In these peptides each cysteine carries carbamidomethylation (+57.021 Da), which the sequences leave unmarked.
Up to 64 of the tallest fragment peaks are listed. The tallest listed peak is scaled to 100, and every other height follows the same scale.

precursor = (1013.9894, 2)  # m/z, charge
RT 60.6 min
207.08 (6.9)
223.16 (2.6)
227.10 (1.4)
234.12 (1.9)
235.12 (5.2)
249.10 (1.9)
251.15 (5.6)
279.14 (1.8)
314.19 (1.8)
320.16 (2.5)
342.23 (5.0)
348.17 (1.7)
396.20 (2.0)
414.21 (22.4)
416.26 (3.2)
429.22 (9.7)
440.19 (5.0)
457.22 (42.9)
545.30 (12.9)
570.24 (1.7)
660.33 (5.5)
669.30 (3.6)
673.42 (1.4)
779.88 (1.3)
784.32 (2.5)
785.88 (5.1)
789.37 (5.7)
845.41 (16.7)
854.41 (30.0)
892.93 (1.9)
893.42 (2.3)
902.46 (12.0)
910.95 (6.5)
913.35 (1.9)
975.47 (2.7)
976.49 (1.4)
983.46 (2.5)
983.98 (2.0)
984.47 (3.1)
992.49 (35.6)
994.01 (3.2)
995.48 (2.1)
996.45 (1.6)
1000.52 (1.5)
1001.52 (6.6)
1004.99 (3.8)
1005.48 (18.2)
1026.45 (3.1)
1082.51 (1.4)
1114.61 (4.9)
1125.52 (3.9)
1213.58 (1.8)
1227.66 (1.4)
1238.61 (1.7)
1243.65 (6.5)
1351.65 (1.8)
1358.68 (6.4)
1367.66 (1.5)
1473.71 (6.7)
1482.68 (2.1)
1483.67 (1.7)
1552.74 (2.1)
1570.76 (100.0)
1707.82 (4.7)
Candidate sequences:
#1 (+43.01)-YIHPDDELVLEDELQR | 0.99
Modified residues: carbamylation on the N-terminus; Calculated monoisotopic mass: 2025.9643 Da; Matched intensity: 75%; Cleavages seen: 13 of 15
What each peak is: b1+ (207.08); internal IH-CO (223.16); internal HP (235.12); internal IH (251.15); b2+ (320.16); y3+ (416.26); a3+ (429.22); b3+ (457.22); y4+ (545.30); internal PDDEL (570.24); y5+ (660.33); b5+ (669.30); b6+ (784.32); y13++ (785.88); y6+ (789.37); y14-H2O++ (845.41); y14++ (854.41); y7+ (902.46); y15++ (910.95); y8+ (1001.52); prec-H2O++ (1004.99); prec-NH3++ (1005.48); b8+ (1026.45); y9+ (1114.61); b9+ (1125.52); b10+ (1238.61); y10+ (1243.65); y11+ (1358.68); y12+ (1473.71); b12+ (1482.68); y13-H2O+ (1552.74); y13+ (1570.76); y14+ (1707.82)

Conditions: Derived from Homo sapiens. Conditions of this sample: strain: BT-474; material: cultured breast cancer cells; extract: full proteome, hydrophilic strong anion exchange fractionation; fraction: 24. The protein sample was treated with trypsin for digestion. Ion dissociation was performed by HCD.